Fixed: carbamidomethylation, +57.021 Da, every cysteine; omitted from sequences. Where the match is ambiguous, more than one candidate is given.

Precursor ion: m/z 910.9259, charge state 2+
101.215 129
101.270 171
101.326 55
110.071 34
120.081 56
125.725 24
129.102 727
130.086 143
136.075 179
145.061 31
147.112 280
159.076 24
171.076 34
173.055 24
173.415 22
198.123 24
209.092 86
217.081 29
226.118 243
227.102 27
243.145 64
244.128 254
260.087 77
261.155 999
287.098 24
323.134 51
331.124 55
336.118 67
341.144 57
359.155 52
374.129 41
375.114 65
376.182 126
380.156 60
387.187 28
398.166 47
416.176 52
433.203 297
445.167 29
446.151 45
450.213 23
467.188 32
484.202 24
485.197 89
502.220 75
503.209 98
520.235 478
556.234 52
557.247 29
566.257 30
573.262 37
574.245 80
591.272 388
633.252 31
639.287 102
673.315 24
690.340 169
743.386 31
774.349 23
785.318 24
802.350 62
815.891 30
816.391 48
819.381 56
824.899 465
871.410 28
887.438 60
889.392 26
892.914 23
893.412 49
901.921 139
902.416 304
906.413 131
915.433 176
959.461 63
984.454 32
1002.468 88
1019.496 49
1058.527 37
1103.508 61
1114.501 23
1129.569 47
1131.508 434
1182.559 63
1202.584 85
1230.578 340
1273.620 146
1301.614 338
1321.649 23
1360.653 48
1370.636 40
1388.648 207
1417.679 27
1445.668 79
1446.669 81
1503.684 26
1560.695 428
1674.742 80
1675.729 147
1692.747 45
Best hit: GDYFRYLSEVASGDNK
Match confidence: very high, 99%
Theoretical neutral mass: 1819.8377 Da; Precursor error: -0.2 ppm; Matched intensity: 82%; Bond coverage: 13 of 15; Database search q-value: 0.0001; Protein's organism: Homo sapiens; Order taken from the database: G1-D2, F4-R5
Identified fragments: y2 261.155; y1-18 129.102; y5 520.235; y14^2+ 824.899; b9 1131.508; b14 1560.695; y6 591.272; b10 1230.578; b11 1301.614; parent-17^2+ 902.416; y4 433.203; y1 147.112; y2-17 244.128; b12 1388.648; imm(Y) 136.075; b7 915.433; y7 690.340; a11 1273.620; y1-17 130.086; parent-18^2+ 901.921; y9 906.413; y3 376.182; b5 639.287; y5-17 503.209; b8 1002.468; a10 1202.584; b13 isotope 1446.669; y6-17 574.245; b15 1674.742; b13 1445.668; internal-SGD 260.087; y5-18 502.220; b3 336.118; y2-18 243.145; y11 1182.559; b6 802.350; a9 1103.508; a7 887.438; y8 819.381; imm(F) 120.081; internal-ASGD 331.124; y4-17 416.176; y3-17 359.155; y10 1019.496; y14-17^2+ 816.391; a12 1360.653; internal-SGDN 374.129; b12-18 1370.636; y6-18 573.262; b8-18 984.454; a2 145.061; b9^2+ 566.257; y14-18^2+ 815.891; b9-18^2+ 557.247; internal-SE 217.081; internal-SEVA 387.187; a13 1417.679; y9-17 889.392; b6-17 785.318; internal-GDN 287.098; y7-17 673.315; internal-AS 159.076; b2 173.055; a6 774.349

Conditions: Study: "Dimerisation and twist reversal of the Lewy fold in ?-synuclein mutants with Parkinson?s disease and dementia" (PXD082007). The sample was prepared from Homo sapiens. Sample details: material: brain; extract: sarkosyl-insoluble fraction; method: label-free LC-MS/MS, Q Exactive Plus. Enzyme: trypsin. Fragment ions were generated by HCD.